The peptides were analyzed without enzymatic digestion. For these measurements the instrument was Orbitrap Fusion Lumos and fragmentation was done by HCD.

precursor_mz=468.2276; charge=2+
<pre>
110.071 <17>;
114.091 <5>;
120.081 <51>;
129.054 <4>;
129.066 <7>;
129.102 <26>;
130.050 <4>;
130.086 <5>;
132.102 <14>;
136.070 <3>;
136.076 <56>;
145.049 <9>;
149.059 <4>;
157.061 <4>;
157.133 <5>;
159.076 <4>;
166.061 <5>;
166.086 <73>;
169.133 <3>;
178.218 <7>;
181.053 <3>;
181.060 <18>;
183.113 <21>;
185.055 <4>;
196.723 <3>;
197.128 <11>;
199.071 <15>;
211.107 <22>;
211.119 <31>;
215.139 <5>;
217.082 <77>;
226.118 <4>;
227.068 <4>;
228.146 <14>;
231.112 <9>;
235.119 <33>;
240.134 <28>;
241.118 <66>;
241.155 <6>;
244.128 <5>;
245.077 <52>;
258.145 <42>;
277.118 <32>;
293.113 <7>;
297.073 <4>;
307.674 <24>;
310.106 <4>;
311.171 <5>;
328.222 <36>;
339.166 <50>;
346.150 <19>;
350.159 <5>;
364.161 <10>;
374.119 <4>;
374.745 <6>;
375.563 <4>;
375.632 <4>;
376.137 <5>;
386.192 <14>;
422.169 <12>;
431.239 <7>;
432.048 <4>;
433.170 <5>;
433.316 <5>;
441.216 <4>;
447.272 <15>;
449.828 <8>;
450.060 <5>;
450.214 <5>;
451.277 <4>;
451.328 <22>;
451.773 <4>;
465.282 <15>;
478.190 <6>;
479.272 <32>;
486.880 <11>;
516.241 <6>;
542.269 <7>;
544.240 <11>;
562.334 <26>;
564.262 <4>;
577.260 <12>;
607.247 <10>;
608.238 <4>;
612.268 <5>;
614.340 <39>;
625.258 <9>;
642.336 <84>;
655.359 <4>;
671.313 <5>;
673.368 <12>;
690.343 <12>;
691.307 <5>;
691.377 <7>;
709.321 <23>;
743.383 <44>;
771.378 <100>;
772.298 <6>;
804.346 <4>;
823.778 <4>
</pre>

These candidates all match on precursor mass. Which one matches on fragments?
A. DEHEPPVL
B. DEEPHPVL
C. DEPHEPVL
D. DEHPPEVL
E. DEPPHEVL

The answer is B, DEEPHPVL. b and y ions matched: 6 for A, 8 for B, 6 for C, 4 for D and 4 for E.

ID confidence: secure
Ions assigned:
mz,ion
110.07,immonium H
114.09,y1-H2O
132.10,y1
217.08,a2
227.07,b2-H2O
245.08,b2
328.22,y3
374.12,b3
447.27,y4-H2O
465.28,y4
562.33,y5
673.37,y6-H2O
691.38,y6
804.35,b7